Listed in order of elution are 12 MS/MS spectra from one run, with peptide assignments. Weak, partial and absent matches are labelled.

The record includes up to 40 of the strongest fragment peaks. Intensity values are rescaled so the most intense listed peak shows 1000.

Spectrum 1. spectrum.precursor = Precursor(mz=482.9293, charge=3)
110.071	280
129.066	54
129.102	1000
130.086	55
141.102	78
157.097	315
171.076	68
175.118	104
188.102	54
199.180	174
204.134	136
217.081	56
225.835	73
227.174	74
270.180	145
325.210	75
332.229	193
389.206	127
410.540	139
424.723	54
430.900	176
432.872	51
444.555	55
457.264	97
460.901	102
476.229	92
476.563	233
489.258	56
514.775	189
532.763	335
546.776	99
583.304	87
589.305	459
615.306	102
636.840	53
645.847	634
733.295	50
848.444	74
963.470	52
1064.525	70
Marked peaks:
332.229	y2
848.444	y7
424.723	y7^2
963.470	y8
1064.525	y9
532.763	y9^2
589.305	y10^2
645.847	y11^2
430.900	y11^3
157.097	b2
270.180	b3
130.086	y1-NH3
636.840	y11-H2O^2
129.102	a2
199.180	internal LL-CO
217.081	internal TD
227.174	internal LL
Proposed sequence: GVLLTDGSEKDK[+57.0215]K, probability 70%

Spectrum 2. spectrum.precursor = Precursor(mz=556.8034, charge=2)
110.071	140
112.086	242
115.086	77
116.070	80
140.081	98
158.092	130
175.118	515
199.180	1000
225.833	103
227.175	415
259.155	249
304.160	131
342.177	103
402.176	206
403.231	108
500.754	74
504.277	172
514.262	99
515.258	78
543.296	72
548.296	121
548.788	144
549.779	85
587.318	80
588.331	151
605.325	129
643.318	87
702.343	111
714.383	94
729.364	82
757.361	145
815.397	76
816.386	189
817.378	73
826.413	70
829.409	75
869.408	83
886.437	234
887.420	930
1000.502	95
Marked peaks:
175.118	y1
304.160	y2
403.231	y3
504.277	y4
587.318	y5
815.397	y7
886.437	y8
227.175	b2
158.092	y1-NH3
342.177	y6-H2O^2
869.408	y8-NH3
199.180	a2
548.296	precursor-NH3^2
112.086	imm(R-NH3)
Proposed sequence: LIANNT[-18.0106]TVER, probability 35%

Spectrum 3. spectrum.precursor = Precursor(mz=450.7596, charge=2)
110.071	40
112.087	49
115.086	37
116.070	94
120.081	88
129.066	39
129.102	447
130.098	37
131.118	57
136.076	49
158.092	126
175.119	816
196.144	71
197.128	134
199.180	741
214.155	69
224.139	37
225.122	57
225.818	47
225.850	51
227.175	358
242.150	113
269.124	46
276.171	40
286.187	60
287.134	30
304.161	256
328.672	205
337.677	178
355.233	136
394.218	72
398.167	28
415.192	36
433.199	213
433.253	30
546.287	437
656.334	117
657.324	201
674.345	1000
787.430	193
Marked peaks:
175.119	y1
304.161	y2
433.199	y3
546.287	y4
674.345	y5
337.677	y5^2
787.430	y6
394.218	y6^2
227.175	b2
355.233	b3
158.092	y1-NH3
287.134	y2-NH3
415.192	y3-H2O
656.334	y5-H2O
657.324	y5-NH3
328.672	y5-H2O^2
199.180	a2
214.155	internal LQ-CO
242.150	internal LQ
112.087	imm(R-NH3)
Proposed sequence: LLQIEER, probability 99%
Mods: none | Intensity explained: 78% | Bonds covered: 6 of 6 | Peptide ends: one end was not made by the enzyme

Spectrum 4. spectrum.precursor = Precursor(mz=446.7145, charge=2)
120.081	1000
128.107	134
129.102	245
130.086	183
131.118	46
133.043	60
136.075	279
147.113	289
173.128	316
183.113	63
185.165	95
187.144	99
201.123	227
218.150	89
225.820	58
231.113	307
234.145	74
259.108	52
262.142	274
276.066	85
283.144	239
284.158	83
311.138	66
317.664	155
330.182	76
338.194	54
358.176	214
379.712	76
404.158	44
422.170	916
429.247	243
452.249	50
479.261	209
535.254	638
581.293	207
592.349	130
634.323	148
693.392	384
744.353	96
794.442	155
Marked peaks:
147.113	y1
262.142	y2
422.170	y3
535.254	y4
634.323	y5
317.664	y5^2
259.108	b2
358.176	b3
129.102	y1-H2O
130.086	y1-NH3
404.158	y3-H2O
231.113	a2
330.182	a3
276.066	internal C[+57.0215]D
120.081	imm(F)
133.043	imm(C(cam))
Proposed sequence: [-18.0106]-EFVIC[+57.0215]DK, probability 75%

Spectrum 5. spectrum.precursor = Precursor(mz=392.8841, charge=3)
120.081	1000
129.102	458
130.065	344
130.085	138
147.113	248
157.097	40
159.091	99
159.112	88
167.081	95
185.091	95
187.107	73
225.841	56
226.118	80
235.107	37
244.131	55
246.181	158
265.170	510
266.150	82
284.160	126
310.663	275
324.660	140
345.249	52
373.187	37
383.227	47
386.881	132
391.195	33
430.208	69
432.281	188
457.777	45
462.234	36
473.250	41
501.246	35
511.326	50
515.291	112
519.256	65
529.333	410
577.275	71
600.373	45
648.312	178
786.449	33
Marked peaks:
147.113	y1
246.181	y2
345.249	y3
432.281	y4
529.333	y5
265.170	y5^2
600.373	y6
786.449	y7
457.777	y8^2
515.291	y9^2
391.195	b3
577.275	b4
648.312	b5
324.660	b5^2
373.187	b6^2
129.102	y1-H2O
130.085	y1-NH3
511.326	y5-H2O
235.107	a2
386.881	precursor-H2O^3
157.097	internal PS-CO
159.112	internal SV-CO
167.081	internal PS-H2O
185.091	internal PS
187.107	internal SV
244.131	internal DK
266.150	internal PSV-H2O
284.160	internal PSV
383.227	internal PSVV
430.208	internal DKW
501.246	internal DKWA
120.081	imm(F)
159.091	imm(W)
Proposed sequence: FDKWAPSVVK, probability 99%
Mods: none | Intensity explained: 85% | Bonds covered: 9 of 9 | Peptide ends: one end was not made by the enzyme

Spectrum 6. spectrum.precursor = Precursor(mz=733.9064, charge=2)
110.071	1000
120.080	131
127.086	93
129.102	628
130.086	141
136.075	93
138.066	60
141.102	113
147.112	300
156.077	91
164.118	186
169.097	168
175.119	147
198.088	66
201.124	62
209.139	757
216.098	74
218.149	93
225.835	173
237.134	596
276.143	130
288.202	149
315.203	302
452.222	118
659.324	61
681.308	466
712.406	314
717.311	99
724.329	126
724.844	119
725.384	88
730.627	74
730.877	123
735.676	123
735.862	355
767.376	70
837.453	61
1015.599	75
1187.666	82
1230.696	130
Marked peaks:
147.112	y1
218.149	y2
315.203	y3
1015.599	y9
1230.696	y11
237.134	b2
452.222	b4
767.376	b7
129.102	y1-H2O
130.086	y1-NH3
201.124	y2-NH3
209.139	a2
725.384	precursor-NH3^2
141.102	internal PA-CO
169.097	internal PA
198.088	internal TN-H2O
216.098	internal TN
110.071	imm(H)
120.080	imm(F)
Proposed sequence: HVTNPAFTK[+43.0058]LPAK, probability 90%
Mods: carbamylation on K9 | Intensity explained: 61% | Bonds covered: 6 of 12 | Organism: Homo sapiens

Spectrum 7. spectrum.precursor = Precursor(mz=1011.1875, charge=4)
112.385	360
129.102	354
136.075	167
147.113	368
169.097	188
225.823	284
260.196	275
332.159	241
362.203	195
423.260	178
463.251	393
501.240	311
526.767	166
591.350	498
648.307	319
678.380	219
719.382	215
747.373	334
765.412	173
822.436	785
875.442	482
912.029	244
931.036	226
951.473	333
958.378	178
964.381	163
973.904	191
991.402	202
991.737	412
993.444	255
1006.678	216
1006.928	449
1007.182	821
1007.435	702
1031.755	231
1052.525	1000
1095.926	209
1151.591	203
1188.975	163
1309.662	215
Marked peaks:
147.113	y1
260.196	y2
423.260	y3
591.350	y5
678.380	y6
765.412	y7
822.436	y8
951.473	y9
1052.525	y10
526.767	y10^2
1151.591	y11
1309.662	y13
501.240	b4
648.307	b5
747.373	b6
875.442	b7
973.904	b17^2
1095.926	b19^2
964.381	b26^3
129.102	y1-H2O
719.382	a6
1006.678	precursor-H2O^4
1006.928	precursor-NH3^4
169.097	internal PA
332.159	internal PAY
136.075	imm(Y)
1007.182	precursor-NH3^4 isotope
1007.435	precursor-NH3^4 2nd isotope
Proposed sequence: TRNEFVQKGEAD[-18.0106]DEDDDEDGQDNQGTVTEGSSPAYLK, probability 5% / TRNEFVQKGEADD[-18.0106]EDDDEDGQDNQGTVTEGSSPAYLK, probability 5% / TRNEFVQKGEADDED[-18.0106]DDEDGQDNQGTVTEGSSPAYLK, probability 5% / TRNEFVQKGEADDEDD[-18.0106]DEDGQDNQGTVTEGSSPAYLK, probability 5%
Same sequence; the site is what is uncertain.

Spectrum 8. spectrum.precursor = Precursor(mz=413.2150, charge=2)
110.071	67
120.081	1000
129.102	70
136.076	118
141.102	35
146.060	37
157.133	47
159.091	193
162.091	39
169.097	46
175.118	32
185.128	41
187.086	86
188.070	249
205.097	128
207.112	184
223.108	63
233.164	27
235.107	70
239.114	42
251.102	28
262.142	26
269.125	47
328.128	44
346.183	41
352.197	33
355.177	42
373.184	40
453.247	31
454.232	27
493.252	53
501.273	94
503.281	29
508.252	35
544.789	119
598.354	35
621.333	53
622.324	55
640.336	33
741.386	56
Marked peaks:
205.097	y1
373.184	y3
185.128	b2
453.247	b5
621.333	b7
187.086	y1-H2O
355.177	y3-H2O
157.133	a2
159.091	imm(W)
Proposed sequence: LANT[-18.0106]APAW, probability 40%

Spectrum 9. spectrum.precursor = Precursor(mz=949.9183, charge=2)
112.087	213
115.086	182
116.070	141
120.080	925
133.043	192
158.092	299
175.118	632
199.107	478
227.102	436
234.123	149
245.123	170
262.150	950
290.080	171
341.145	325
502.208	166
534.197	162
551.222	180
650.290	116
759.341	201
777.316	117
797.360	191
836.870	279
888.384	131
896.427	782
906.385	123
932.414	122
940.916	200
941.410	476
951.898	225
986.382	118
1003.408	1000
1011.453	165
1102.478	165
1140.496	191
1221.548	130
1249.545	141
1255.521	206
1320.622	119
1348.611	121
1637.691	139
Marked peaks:
175.118	y1
262.150	y2
551.222	y4
650.290	y5
797.360	y6
896.427	y7
1011.453	y8
1140.496	y9
1255.521	y10
836.870	y13^2
227.102	b2
341.145	b3
759.341	b6
888.384	b7
1003.408	b8
502.208	b8^2
1102.478	b9
1249.545	b10
1348.611	b11
1637.691	b13
158.092	y1-NH3
245.123	y2-NH3
534.197	y4-NH3
986.382	b8-NH3
199.107	a2
1221.548	a10
1320.622	a11
940.916	precursor-H2O^2
941.410	precursor-NH3^2
290.080	internal C[+57.0215]E
112.087	imm(R-NH3)
120.080	imm(F)
133.043	imm(C(cam))
Proposed sequence: PENFRDEDVFVC[+57.0215]ESR, probability 99%
Mods: carbamidomethylation on C12 | Intensity explained: 91% | Bonds covered: 11 of 14 | Organism: Homo sapiens | Peptide ends: one end was not made by the enzyme

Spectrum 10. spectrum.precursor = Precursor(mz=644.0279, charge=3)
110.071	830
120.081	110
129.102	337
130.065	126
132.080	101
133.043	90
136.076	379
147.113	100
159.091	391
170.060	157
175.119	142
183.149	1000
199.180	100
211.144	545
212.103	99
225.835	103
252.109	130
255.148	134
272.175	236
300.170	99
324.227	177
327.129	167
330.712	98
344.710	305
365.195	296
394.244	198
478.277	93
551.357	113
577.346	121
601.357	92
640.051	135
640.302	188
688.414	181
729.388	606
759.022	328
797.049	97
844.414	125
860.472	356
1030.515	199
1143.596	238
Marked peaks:
147.113	y1
729.388	y6
365.195	y6^2
844.414	y7
1030.515	y9
1143.596	y10
860.472	y15^2
211.144	b2
324.227	b3
551.357	b5
688.414	b6
344.710	b6^2
394.244	b7^2
129.102	y1-H2O
183.149	a2
212.103	internal PN
252.109	internal NH
327.129	internal DPN
478.277	internal IINH
110.071	imm(H)
Proposed sequence: PIIINHVISVDPNDQKK, probability 99%
Mods: none | Intensity explained: 65% | Bonds covered: 9 of 16 | Organism: Homo sapiens | Peptide ends: one end was not made by the enzyme

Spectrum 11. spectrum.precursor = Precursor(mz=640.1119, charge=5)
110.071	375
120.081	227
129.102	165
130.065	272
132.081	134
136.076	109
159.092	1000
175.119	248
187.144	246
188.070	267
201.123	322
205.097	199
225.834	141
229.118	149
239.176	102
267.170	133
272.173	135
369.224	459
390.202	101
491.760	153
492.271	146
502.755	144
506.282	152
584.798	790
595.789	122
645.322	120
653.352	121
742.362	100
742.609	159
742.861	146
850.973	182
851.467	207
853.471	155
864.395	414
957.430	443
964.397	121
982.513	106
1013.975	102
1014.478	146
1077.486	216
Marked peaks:
175.119	y1
272.173	y2
369.224	y3
506.282	y4
653.352	y5
853.471	y7
982.513	y8
491.760	y8^2
584.798	y9^2
390.202	y9^3
1014.478	y17^2
229.118	b2
864.395	b16^2
957.430	b17^2
1013.975	b18^2
201.123	a2
110.071	imm(H)
120.081	imm(F)
159.092	imm(W)
Proposed sequence: DLISDRN[+0.9840]KSHEGTSGEWIWESLFHPPR via the M+2 peak, probability 90%
Mods: deamidation on N7 | Intensity explained: 62% | Bonds covered: 12 of 26 | Organism: Homo sapiens

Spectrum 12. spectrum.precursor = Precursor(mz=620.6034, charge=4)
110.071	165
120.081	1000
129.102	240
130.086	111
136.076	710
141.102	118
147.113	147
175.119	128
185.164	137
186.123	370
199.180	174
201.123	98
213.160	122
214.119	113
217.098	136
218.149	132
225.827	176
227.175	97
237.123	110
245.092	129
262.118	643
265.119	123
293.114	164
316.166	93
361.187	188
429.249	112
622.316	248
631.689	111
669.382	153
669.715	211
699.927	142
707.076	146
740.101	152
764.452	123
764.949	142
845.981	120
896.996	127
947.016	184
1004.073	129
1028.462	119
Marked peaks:
147.113	y1
218.149	y2
699.927	y11^2
764.452	y12^2
845.981	y13^2
631.689	y15^3
669.382	y16^3
707.076	y17^3
740.101	y18^3
262.118	b2
361.187	b3
129.102	y1-H2O
130.086	y1-NH3
201.123	y2-NH3
245.092	b2-NH3
185.164	internal VL-CO
186.123	internal NV-CO
199.180	internal LL-CO
213.160	internal VL
214.119	internal NV
227.175	internal LL
237.123	internal TY-CO
265.119	internal TY
293.114	internal YE
110.071	imm(H)
120.081	imm(F)
136.076	imm(Y)
669.715	y16^3 isotope
764.949	y12^2 isotope
Proposed sequence: FNVLLTTYEYIIKDK[+57.0215]HILAK, probability 15% / FNVLLTTYEYIIK[+57.0215]DKHILAK, probability 15% / FNVLLTTYEYIIKDKH[+57.0215]ILAK, probability 10%
Same sequence; the site is what is uncertain.

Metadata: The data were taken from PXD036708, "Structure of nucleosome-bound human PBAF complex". The sample analysed here came from Homo sapiens. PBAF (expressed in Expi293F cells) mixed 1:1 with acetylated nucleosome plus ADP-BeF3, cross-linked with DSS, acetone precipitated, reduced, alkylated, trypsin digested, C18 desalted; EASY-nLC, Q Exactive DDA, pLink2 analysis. The sample: strain: Expi293F; material: purified recombinant PBAF complex bound to acetylated nucleosome; treatment: DSS cross-linking with ADP-BeF3. Protease for the digest: trypsin. How were the spectra acquired? On Q Exactive, using HCD.